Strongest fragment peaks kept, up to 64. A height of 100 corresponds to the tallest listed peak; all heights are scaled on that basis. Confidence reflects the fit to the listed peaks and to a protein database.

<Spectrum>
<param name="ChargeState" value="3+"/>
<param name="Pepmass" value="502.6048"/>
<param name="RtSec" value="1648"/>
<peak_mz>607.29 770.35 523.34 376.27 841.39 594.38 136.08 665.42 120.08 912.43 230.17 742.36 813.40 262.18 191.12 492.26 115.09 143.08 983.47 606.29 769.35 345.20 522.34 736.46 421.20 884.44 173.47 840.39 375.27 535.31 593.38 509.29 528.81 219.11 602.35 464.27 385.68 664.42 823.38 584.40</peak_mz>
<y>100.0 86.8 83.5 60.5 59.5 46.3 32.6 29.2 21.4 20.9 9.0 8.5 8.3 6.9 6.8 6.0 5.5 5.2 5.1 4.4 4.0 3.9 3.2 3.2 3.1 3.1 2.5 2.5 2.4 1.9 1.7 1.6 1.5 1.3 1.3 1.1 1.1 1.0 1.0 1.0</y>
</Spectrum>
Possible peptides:
- [TMT6plex]-DFDYAAAFK[TMT6plex], 99%
Modifications: a TMT 6/10/11-plex tag on the N-terminus and a TMT 6/10/11-plex tag on K9
Error: -2.8 ppm
Matched intensity: 95%
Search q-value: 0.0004
Order taken from the database: none
Ions assigned:
ion	m/z
internal AA-CO	115.09
immonium F	120.08
immonium Y	136.08
internal AA	143.08
internal AF-CO	191.12
internal AF	219.11
intact tag	230.17
y(2)++	262.18
b(1)+	345.20
y(1)+	376.27
a(2)+	464.27
b(2)+	492.26
y(2)+	523.34
y(3)+	594.38
b(3)+	607.29
y(4)+	665.42
y(5)+	736.46
a(4)+	742.36
b(4)+	770.35
a(5)+	813.40
b(5)-H2O+	823.38
b(5)+	841.39
a(6)+	884.44
b(6)+	912.43
b(7)+	983.47

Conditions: Organism(s): Thermochaetoides thermophila. Protease for the digest: trypsin. Tandem mass spectra were obtained on Q Exactive Plus by means of HCD fragmentation.